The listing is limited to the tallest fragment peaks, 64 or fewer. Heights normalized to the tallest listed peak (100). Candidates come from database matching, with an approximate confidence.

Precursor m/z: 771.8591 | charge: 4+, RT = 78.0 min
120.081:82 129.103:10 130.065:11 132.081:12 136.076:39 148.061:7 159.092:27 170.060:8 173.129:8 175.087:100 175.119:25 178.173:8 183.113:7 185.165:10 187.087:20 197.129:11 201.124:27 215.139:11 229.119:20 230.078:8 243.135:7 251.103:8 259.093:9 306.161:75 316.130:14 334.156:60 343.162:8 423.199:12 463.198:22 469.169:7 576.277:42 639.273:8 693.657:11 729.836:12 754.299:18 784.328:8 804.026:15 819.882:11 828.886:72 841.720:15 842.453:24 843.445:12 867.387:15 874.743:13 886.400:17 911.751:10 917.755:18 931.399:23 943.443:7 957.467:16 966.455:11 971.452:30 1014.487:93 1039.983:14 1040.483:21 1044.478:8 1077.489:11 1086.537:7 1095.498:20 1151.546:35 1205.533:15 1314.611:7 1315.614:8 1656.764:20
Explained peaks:
1014.49 → y9
120.08 → immonium F
306.16 → a2
828.89 → y15²⁺
334.16 → b2
576.28 → y10²⁺
136.08 → immonium Y
1151.55 → y10
971.45 → y18²⁺
159.09 → immonium W
201.12 → int IS
175.12 → y1
463.20 → b3
1040.48 → y19²⁺+i
1656.76 → y15
229.12 → int EV
1095.50 → y20-H2O²⁺
917.76 → y25³⁺
886.40 → y16²⁺
957.47 → y8
1205.53 → y22²⁺
841.72 → y23³⁺
804.03 → y22³⁺
1039.98 → y19²⁺
316.13 → int WE
874.74 → y24³⁺
423.20 → int HGID
729.84 → y13²⁺
693.66 → y19³⁺
819.88 → y15-H2O²⁺
215.14 → int LE-CO
251.10 → int SY
173.13 → int IS-CO
343.16 → int PTGS
1315.61 → y11+i
1314.61 → y11
469.17 → int SDEH
183.11 → int IS-H2O
243.14 → int LE
Peptide: FWEVISDEHGIDPTGSYHGDSD[-18.0106]LQLER
Probability: 55%
Could also be: FWEVISDEHGIDPTGSYHGDS[-18.0106]DLQLER, probability 15%; FWEVISDEHGIDPTGSYHGDSDLQLE[-18.0106]R, probability 10%; FWEVISDEHGIDPTGSYHGD[-18.0106]SDLQLER, probability 5%
Measured neutral mass: 3083.407 Da

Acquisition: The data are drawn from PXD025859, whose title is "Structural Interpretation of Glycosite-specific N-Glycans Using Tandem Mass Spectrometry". The sample: organism: Mus musculus; material: brain; treatment: hexosaminidase. Digestion protease: trypsin. Instrument = Orbitrap Fusion Lumos; fragmentation = HCD.